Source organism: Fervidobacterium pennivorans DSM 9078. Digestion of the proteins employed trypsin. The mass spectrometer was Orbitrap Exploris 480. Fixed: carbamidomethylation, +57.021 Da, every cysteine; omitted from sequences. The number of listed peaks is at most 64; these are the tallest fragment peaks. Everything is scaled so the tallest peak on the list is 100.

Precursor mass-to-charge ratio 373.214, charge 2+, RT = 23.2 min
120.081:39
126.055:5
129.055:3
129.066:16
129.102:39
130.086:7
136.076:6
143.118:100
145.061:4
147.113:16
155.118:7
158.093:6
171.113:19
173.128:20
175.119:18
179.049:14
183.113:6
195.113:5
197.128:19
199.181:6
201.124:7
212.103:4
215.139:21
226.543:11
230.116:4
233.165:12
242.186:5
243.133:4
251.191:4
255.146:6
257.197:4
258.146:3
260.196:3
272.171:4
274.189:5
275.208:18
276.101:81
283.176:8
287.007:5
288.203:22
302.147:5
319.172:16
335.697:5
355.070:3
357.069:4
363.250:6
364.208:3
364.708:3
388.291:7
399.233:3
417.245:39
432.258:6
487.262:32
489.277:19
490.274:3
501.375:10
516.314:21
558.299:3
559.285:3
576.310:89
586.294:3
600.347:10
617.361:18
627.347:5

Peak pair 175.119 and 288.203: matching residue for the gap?
The gap amounts to 113.084; the matching residue is leucine or isoleucine (L/I) at residue mass 113.084.

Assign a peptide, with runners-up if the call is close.
1. GATVELR (confidence 98%)

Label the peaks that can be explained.
175.119 (y1 +R); 288.203 (y2 +L); 417.245 (y3 +E); 516.314 (y4 +V); 617.361 (y5 +T); 129.066 (b2 +GA); 230.116 (b3 +T); 158.093 (y1-NH3); 399.233 (y3-H2O); 335.697 (y6-H2O^2); 212.103 (b3-H2O); 364.208 (p-H2O^2)

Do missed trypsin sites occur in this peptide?
Count: 0.